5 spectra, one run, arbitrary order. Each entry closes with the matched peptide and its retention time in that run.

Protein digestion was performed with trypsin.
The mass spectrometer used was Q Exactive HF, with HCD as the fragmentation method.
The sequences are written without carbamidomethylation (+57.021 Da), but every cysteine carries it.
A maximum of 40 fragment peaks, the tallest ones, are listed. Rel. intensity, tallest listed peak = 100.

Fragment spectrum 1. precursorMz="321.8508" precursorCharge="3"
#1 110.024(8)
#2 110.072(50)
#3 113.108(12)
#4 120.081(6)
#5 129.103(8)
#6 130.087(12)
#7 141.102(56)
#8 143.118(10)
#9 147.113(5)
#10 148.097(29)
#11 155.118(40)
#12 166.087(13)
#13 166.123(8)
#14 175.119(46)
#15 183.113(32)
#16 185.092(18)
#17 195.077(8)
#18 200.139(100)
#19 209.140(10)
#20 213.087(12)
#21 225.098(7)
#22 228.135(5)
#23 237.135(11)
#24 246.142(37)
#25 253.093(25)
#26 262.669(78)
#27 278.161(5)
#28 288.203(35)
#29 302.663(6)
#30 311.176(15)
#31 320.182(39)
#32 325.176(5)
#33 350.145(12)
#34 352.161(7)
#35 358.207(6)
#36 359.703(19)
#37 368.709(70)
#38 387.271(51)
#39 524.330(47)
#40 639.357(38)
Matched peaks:
a2	200.139
y4²⁺	262.669
y6²⁺	368.709
y3	387.271
Imm-H	110.072
y4	524.330
y1	175.119
y5²⁺	320.182
y5	639.357
y6³⁺	246.142
y2	288.203
internal-DH	253.093
y6-H2O²⁺	359.703
internal-PD-CO	185.092
y5-H2O²⁺	311.176
internal-PDH	350.145
internal-PD	213.087
internal-HV	237.135
internal-HV-CO	209.140
internal-DHV	352.161
internal-DH-CO	225.098
b2	228.135
Call: NIPDHVIR 0.99
Eluted at 17.0 min

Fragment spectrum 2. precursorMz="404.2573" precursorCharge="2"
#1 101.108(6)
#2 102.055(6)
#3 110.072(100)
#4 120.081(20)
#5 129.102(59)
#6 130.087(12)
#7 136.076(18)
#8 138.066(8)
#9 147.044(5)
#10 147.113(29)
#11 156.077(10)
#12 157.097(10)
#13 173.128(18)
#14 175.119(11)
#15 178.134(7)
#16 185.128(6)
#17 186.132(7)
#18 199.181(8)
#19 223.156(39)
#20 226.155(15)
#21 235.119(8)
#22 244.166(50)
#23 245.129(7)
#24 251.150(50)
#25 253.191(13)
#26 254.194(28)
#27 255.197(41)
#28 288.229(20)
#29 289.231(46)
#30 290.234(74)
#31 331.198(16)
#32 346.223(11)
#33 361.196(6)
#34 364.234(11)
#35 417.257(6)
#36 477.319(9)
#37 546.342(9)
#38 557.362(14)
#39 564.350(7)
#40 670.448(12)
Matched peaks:
Imm-H	110.072
y1-H2O	129.102
b2	251.150
y2	244.166
a2	223.156
y1	147.113
y3	331.198
y2-H2O	226.155
y5	557.362
y1-NH3	130.087
y6	670.448
b3	364.234
b3-H2O	346.223
b4	477.319
b5-H2O	546.342
b5	564.350
Imm-K	101.108
Call: HLILSPK 0.99
Eluted at 17.2 min

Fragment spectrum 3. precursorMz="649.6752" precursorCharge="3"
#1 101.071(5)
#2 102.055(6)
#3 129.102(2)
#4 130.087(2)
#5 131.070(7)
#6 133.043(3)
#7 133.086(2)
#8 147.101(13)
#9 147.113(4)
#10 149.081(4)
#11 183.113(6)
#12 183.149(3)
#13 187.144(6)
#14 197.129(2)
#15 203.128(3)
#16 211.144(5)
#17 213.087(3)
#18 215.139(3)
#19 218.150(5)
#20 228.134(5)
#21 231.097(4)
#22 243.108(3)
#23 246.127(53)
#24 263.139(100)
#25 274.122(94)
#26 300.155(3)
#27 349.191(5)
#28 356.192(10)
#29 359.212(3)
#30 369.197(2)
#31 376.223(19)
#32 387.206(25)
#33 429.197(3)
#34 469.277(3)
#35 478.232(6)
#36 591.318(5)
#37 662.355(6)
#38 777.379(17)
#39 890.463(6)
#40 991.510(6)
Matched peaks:
y7	777.379
b3	356.192
y6	662.355
y8	890.463
y4	478.232
Imm-E	102.055
y9	991.510
y3	349.191
Imm-Q	101.071
b2	228.134
y5	591.318
y2	218.150
y1	147.113
b4	469.277
y1-H2O	129.102
y1-NH3	130.087
Call: LNQIGSLTETLDAIEMAK 0.99
Eluted at 50.3 min

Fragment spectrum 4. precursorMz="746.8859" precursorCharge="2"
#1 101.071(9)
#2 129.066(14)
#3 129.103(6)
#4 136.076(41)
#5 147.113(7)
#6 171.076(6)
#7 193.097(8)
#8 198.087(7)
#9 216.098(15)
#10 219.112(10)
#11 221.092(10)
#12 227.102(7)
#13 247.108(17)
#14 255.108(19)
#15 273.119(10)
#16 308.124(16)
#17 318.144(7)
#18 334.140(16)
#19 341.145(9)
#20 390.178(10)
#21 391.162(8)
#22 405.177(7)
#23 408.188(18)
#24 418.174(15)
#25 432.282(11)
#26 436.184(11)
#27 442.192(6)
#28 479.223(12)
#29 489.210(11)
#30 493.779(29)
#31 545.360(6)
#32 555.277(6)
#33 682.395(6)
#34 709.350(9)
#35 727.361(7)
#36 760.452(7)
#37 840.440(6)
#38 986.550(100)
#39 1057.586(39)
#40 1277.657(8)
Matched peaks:
y9	986.550
Imm-Y	136.076
y10	1057.586
y9²⁺	493.779
b4-H2O	255.108
a5	408.188
internal-SGY	308.124
b3	216.098
b5-H2O	418.174
b2	129.066
b5	436.184
b6-H2O	489.210
y4	432.282
internal-GY	221.092
b4	273.119
internal-PEN	341.145
a2	101.071
internal-GY-CO	193.097
y12	1277.657
b3-H2O	198.087
y1	147.113
y7	760.452
internal-PE	227.102
y1-H2O	129.103
internal-PENTL	555.277
internal-PENT	442.192
y5	545.360
Call: GASGYAPENTLTAIK 0.99
Eluted at 32.5 min

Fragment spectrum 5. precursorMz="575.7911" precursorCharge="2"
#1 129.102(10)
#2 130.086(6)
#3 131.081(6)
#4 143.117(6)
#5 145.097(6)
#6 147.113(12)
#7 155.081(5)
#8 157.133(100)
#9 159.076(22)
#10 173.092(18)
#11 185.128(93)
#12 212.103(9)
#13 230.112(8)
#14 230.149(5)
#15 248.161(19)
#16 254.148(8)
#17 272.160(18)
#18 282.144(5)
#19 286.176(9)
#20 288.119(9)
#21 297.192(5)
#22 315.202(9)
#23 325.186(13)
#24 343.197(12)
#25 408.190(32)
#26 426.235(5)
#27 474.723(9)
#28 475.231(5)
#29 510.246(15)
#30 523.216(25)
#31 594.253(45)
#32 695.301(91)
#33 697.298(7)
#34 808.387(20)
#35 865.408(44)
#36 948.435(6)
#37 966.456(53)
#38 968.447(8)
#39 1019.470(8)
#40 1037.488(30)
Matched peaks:
a2	157.133
b2	185.128
y6	695.301
y9	966.456
y5	594.253
y8	865.408
y3	408.190
y10	1037.488
y4	523.216
internal-TG	159.076
y7	808.387
y2	248.161
internal-AT	173.092
internal-TGL	272.160
y10-H2O²⁺	510.246
b4-H2O	325.186
b4	343.197
y1	147.113
y1-H2O	129.102
y9-H2O²⁺	474.723
internal-ATG-H2O	212.103
a4	315.202
b3	286.176
internal-TAD	288.119
internal-ATG	230.112
internal-TGL-H2O	254.148
internal-AT-CO	145.097
y9-H2O	948.435
internal-TG-CO	131.081
y1-NH3	130.086
internal-AT-H2O	155.081
y2-H2O	230.149
Call: IATGLTADCTK 0.99
Eluted at 17.6 min